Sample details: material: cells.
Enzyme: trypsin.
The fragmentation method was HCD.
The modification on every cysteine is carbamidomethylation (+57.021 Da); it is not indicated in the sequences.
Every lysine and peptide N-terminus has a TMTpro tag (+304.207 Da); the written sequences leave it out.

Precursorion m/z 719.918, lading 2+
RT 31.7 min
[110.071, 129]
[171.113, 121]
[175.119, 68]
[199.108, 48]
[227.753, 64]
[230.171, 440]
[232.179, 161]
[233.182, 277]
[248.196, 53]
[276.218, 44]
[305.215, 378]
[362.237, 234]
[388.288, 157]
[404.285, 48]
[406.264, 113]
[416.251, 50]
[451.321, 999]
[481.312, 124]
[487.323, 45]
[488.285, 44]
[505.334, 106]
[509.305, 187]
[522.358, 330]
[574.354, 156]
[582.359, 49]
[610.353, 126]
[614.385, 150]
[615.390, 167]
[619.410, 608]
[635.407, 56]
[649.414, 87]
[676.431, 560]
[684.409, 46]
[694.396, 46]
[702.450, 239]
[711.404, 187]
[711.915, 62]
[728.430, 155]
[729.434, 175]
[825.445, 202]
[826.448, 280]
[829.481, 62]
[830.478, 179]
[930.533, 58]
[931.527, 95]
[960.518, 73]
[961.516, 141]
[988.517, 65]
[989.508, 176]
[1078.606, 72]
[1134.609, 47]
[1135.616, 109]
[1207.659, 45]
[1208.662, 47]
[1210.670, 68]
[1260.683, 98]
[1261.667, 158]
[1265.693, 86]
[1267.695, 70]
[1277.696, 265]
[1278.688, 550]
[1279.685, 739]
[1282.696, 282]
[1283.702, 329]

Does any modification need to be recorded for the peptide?
No, there is none to report.

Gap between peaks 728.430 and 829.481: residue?
With a residue mass of 101.048, threonine (T) matches the gap of 101.051.

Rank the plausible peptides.
GFTTNYK
Certainty: 0.90

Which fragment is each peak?
* 451.32 = y1
* 614.39 = y2
* 728.43 = y3
* 829.48 = y4
* 930.53 = y5
* 362.24 = b1
* 509.31 = b2
* 610.35 = b3
* 711.40 = b4
* 825.45 = b5
* 988.52 = b6
* 481.31 = a2
* 582.36 = a3
* 960.52 = a6
* 305.22 = whole tag